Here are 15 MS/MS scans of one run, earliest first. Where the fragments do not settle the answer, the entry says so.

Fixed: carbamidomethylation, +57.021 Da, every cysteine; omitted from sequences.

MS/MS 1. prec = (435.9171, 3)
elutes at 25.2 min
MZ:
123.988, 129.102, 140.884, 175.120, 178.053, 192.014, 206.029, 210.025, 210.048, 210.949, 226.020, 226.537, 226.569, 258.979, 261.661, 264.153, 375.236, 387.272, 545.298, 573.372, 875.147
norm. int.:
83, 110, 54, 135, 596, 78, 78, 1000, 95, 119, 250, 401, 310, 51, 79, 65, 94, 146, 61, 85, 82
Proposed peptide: KTVTDTSSVIVR, probability 0.90
Matched intensity: 11%
Assignments:
- y1, 175.120
- y3, 387.272
- b5, 545.298
- y5, 573.372

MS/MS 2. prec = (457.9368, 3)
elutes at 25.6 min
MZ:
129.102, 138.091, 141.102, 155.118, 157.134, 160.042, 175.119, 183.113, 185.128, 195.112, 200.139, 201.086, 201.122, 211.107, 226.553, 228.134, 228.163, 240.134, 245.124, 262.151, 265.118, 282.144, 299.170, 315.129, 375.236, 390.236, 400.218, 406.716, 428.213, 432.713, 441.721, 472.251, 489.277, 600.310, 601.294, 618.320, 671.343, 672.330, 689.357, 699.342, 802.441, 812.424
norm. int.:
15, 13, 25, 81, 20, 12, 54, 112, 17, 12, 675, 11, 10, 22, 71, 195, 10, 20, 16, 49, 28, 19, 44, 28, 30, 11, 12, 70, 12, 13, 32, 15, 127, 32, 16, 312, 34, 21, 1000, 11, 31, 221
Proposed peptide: KAREEALALVGSK, probability 0.60
Assignments:
- y1-H2O, 129.102
- b2-NH3, 183.113
- b2, 200.139
- y4, 390.236
Probably mixed in: NLAENISR, charge 2, m/z 458.75; its peaks: y1 175.119, b2 228.134, y2 262.151, b3 299.170, y3 375.236, b4 428.213, y4 489.277, y5 618.320, y6 689.357, y7 802.441

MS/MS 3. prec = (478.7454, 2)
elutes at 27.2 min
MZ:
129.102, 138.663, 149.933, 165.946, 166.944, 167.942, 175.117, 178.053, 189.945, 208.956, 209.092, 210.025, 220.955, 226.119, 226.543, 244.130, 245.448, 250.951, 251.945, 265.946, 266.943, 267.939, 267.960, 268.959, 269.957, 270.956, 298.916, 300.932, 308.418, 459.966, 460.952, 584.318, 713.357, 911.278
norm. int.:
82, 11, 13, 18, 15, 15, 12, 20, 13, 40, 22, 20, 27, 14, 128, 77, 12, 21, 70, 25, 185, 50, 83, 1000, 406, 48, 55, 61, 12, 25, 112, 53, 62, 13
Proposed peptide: DKEYVFR, probability 0.90
Matched intensity: 8%
Species: Fervidobacterium changbaicum
Assignments:
- y1, 175.117
- b2-H2O, 226.119
- b2, 244.130
- y4, 584.318
- y5, 713.357

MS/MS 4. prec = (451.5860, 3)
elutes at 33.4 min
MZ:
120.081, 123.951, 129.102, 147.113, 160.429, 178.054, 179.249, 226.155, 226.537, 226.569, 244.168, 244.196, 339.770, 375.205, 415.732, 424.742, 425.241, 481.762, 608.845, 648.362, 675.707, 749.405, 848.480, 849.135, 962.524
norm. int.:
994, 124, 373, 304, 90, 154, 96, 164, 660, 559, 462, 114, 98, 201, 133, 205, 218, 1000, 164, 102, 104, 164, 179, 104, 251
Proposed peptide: HGRPSITVNFPK, probability 0.99
Matched intensity: 68%
Assignments:
- F immonium, 120.081
- y1-H2O, 129.102
- y1, 147.113
- y2-H2O, 226.155
- y2, 244.168
- b7^2, 375.205
- b8-H2O^2, 415.732
- b8^2, 424.742
- b8^2+i, 425.241
- b9^2, 481.762
- b6, 648.362
- b7, 749.405
- b8, 848.480
- b9, 962.524

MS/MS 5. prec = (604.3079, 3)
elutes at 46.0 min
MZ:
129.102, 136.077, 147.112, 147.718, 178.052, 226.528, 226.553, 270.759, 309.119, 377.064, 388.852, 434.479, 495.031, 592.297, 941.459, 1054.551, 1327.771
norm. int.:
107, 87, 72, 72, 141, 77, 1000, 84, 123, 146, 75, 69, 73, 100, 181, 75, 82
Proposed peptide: ETNEGLIISYVHHNGK, probability 0.90
Matched intensity: 24%
Assignments:
- y1-H2O, 129.102
- Y immonium, 136.077
- y1, 147.112
- y5, 592.297
- y8, 941.459
- y9, 1054.551

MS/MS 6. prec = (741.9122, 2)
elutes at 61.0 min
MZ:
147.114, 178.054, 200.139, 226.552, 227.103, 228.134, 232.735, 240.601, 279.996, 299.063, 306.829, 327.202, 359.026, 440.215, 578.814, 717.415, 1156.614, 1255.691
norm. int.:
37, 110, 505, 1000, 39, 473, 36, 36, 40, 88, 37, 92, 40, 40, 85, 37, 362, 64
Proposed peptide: NIVPENVQLTEVK, probability 0.90
Matched intensity: 56%
Species: Fervidobacterium changbaicum
Assignments:
- y1, 147.114
- a2, 200.139
- internal PE, 227.103
- b2, 228.134
- b3, 327.202
- internal VPEN, 440.215
- y10^2, 578.814
- y6, 717.415
- y10, 1156.614
- y11, 1255.691

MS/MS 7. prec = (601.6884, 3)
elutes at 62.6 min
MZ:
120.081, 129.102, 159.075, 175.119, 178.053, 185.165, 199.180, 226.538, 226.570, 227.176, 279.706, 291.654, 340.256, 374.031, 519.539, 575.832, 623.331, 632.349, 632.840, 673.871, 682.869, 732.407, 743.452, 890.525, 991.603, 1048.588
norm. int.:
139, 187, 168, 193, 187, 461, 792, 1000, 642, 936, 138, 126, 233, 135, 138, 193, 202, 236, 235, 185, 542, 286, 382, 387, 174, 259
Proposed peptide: ILLVTGGTGTFGNAVVKR, probability 0.90
Matched intensity: 58%
Assignments:
- F immonium, 120.081
- internal TG, 159.075
- y1, 175.119
- a2, 199.180
- b2, 227.176
- b3, 340.256
- y13-H2O^2, 623.331
- y13^2, 632.349
- y14-H2O^2, 673.871
- y14^2, 682.869
- y15^2, 732.407
- y7, 743.452
- y8, 890.525
- y10, 1048.588

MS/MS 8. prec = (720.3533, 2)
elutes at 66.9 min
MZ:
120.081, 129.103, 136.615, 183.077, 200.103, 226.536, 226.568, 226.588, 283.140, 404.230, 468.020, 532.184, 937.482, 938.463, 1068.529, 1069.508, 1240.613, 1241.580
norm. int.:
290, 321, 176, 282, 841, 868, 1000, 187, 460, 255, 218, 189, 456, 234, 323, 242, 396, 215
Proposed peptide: AQTAMYIEQWAK, probability 0.90
Matched intensity: 48%
Species: Fervidobacterium changbaicum
Assignments:
- y1-H2O, 129.103
- b2-NH3, 183.077
- b2, 200.103
- b3-H2O, 283.140
- y3, 404.230
- y7, 937.482
- y8, 1068.529
- y10, 1240.613

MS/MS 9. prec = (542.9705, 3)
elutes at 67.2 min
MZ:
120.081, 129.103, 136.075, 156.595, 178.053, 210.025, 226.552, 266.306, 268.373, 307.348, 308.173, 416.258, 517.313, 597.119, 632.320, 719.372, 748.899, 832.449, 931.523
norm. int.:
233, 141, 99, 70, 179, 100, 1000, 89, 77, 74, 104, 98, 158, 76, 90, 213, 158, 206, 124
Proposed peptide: IQGIHFVISDTAGIR, probability 0.90
Matched intensity: 39%
Assignments:
- F immonium, 120.081
- internal GIH, 308.173
- y4, 416.258
- y5, 517.313
- y7, 719.372
- y14-NH3^2, 748.899
- y8, 832.449
- y9, 931.523

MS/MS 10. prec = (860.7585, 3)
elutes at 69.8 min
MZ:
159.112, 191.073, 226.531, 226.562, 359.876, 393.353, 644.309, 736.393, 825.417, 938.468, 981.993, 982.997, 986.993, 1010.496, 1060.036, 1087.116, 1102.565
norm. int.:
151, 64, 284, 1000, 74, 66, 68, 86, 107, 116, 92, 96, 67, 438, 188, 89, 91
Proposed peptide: SVGAM[Oxidation]VGSGGIVAITEDRCMVEVAR, probability 0.60
Assignments:
- a2, 159.112
- y17^2, 938.468
- y18^2, 981.993
- y19^2, 1010.496
- y20^2, 1060.036
- b13, 1102.565

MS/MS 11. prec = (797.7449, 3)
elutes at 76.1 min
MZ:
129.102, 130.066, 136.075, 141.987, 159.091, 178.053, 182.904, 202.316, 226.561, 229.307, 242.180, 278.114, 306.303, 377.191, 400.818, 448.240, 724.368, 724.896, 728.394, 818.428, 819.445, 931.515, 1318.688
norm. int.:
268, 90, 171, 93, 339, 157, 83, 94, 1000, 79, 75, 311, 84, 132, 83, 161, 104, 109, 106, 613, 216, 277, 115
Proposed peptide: YNVAKEPSALGSGWLGEAIATEK, probability 0.60
Assignments:
- y1-H2O, 129.102
- y2-NH3^2, 130.066
- Y immonium, 136.075
- W immonium, 159.091
- b2, 278.114
- y4, 448.240
- y8, 818.428
- y9, 931.515
- y13, 1318.688

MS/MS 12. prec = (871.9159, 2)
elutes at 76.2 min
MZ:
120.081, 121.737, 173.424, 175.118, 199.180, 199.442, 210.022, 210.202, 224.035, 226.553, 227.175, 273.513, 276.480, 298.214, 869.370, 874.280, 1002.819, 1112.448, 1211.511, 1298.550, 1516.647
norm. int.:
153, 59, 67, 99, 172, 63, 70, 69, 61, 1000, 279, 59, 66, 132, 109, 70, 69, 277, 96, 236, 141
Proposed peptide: ILAFSVEDSEDFNTR, probability 0.90
Matched intensity: 47%
Assignments:
- F immonium, 120.081
- y1, 175.118
- a2, 199.180
- b2, 227.175
- b3, 298.214
- y9, 1112.448
- y10, 1211.511
- y11, 1298.550
- y13, 1516.647

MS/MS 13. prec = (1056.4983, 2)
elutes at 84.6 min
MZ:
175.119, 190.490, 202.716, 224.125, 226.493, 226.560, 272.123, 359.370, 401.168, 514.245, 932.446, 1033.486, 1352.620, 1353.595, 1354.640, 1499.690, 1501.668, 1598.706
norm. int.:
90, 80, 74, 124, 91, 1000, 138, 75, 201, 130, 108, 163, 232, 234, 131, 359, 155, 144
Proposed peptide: AAEEIVFGDFTSGAANDIER, probability 0.90
Matched intensity: 40%
Species: Fervidobacterium changbaicum
Assignments:
- y1, 175.119
- b3, 272.123
- b4, 401.168
- b5, 514.245
- b9, 932.446
- y10, 1033.486
- y13, 1352.620
- y14, 1499.690

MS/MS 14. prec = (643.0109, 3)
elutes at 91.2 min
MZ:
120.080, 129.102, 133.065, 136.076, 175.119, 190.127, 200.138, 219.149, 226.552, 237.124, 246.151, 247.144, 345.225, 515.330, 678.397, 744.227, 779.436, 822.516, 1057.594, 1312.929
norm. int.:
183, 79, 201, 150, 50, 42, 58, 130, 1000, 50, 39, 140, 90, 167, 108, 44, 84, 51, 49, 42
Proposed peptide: FVISSVIDTGETYGIAVR, probability 0.90
Matched intensity: 40%
Species: Fervidobacterium changbaicum
Assignments:
- F immonium, 120.080
- Y immonium, 136.076
- y1, 175.119
- a2, 219.149
- b2, 247.144
- y3, 345.225
- y5, 515.330
- y6, 678.397
- y7, 779.436

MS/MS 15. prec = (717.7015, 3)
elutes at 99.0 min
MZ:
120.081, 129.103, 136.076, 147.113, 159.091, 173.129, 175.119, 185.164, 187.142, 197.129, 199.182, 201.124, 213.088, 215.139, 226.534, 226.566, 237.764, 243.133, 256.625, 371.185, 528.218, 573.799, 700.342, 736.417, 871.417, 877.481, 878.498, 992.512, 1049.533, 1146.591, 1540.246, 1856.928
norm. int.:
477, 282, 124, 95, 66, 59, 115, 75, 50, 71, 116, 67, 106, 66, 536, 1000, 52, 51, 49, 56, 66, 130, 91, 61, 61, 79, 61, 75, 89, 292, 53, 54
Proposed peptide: QLGMDITFVPGDFNTLINR, probability 0.90
Matched intensity: 29%
Species: Fervidobacterium changbaicum
Assignments:
- F immonium, 120.081
- y1, 175.119
- b5-NH3, 528.218
- y10^2, 573.799
- y7, 877.481
- y8, 992.512
- y9, 1049.533
- y10, 1146.591

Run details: Material from Fervidobacterium changbaicum was analysed. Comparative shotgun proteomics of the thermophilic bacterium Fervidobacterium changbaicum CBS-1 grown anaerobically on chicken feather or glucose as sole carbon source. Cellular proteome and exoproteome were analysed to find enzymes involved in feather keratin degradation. Digestion enzyme: trypsin. The measurements were made on Orbitrap Exploris 480.